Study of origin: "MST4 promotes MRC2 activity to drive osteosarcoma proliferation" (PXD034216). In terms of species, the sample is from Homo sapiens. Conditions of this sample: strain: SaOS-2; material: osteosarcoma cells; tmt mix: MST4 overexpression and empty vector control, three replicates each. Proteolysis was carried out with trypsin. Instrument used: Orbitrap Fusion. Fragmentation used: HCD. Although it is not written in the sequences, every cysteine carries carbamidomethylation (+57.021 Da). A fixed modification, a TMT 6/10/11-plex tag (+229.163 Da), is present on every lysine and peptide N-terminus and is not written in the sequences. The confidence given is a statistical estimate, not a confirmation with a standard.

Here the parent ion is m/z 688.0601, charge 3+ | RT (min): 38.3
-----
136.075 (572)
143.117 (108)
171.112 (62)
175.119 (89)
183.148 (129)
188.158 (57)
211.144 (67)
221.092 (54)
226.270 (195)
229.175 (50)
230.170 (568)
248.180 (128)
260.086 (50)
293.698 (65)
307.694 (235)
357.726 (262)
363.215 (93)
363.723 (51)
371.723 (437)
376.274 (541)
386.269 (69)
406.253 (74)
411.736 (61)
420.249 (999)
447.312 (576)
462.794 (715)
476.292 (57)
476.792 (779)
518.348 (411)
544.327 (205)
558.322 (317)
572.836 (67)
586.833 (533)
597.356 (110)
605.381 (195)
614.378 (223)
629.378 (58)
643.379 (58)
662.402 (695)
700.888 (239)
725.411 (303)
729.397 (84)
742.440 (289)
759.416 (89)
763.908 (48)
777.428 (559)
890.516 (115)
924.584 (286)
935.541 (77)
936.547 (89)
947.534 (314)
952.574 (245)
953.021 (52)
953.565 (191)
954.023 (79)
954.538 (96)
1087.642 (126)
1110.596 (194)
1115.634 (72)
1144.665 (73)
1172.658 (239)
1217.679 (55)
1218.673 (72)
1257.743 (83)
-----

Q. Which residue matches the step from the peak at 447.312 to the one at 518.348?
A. Gap of 71.036 observed, consistent with residue mass 71.037 for alanine (A).

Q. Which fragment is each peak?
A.
y1 376.274
y2 447.312
y3 518.348
y4 605.381
y5 662.402
y6 777.428
y7 890.516
y8 947.534
y9 1110.596
b1 386.269
b3 614.378
b3(2+) 307.694
b4 742.440
b4(2+) 371.723
b5(2+) 420.249
b6 952.574
b6(2+) 476.792
b7 1115.634
b7(2+) 558.322
b8 1172.658
b8(2+) 586.833
b9(2+) 643.379
b10(2+) 700.888
b11(2+) 729.397
y6-18 759.416
b3-17 597.356
b4-17 725.411
b5-17(2+) 411.736
b6-17 935.541
b12-18(2+) 763.908
a6 924.584
a7 1087.642
a8 1144.665
int GL-28 143.117
int GL 171.112
int PL-28 183.148
int PL 211.144
int YG 221.092
int DGS 260.086
immonium Y 136.075
whole tag 230.170
b6-17 13C 936.547

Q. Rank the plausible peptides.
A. RVEQPLYGLDGSAAK [0.99]

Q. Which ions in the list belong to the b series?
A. b1, b3, b4, b5, b6, b7, b8, b9, b10 and b11.

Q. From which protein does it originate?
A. Serine/threonine-protein kinase tousled-like 2 (TLK2, Q86UE8), residues 123 to 137.

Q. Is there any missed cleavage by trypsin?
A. Total missed: 1 (after R1).